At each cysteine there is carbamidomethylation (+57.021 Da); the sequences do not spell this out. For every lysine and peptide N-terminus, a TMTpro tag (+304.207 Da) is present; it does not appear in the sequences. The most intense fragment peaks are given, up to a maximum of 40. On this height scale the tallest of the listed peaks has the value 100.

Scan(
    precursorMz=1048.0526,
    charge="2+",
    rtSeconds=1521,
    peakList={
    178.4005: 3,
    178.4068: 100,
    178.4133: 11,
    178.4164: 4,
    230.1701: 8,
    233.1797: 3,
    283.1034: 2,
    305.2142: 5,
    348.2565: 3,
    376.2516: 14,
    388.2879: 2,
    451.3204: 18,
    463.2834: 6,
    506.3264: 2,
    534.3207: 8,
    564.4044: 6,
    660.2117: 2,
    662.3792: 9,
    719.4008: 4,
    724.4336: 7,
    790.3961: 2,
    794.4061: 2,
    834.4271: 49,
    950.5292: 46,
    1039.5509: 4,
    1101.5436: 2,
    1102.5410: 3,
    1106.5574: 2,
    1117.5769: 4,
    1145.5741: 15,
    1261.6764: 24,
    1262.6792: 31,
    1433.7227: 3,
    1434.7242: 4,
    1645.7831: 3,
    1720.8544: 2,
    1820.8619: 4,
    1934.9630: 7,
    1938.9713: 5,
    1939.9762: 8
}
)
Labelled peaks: 305.21 (whole tag), 348.26 (a1), 376.25 (b1), 451.32 (y1), 463.28 (b2), 506.33 (a3), 534.32 (b3), 564.40 (y2), 662.38 (b4), 719.40 (b5), 724.43 (y3), 834.43 (b6), 950.53 (y5), 1117.58 (a9), 1145.57 (b9), 1261.68 (y8), 1262.68 (y8 isotope), 1433.72 (y10), 1434.72 (y10 isotope)
Proposed sequence: ASAQGDPDVPECLK (prob. 0.99)
Cleavages seen: 10 of 13; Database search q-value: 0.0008; Source protein: E3 ubiquitin-protein ligase UBR4 (UBR4, Q5T4S7); Location: 768-781; Organism: Homo sapiens

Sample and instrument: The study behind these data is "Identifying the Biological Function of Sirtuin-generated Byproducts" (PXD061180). The sample was obtained from Homo sapiens. Sample conditions: strain: HCT116; material: cell lysate; extract: soluble fraction after 48-58 °C heat gradient; multiplexed treatments: water control, O-acetyl-ADP-ribose, ADP-ribose, nicotinamide, NAD, AMP (1 mM each). The proteins underwent trypsin digestion. Recorded with HCD fragmentation (instrument: Orbitrap Fusion Lumos).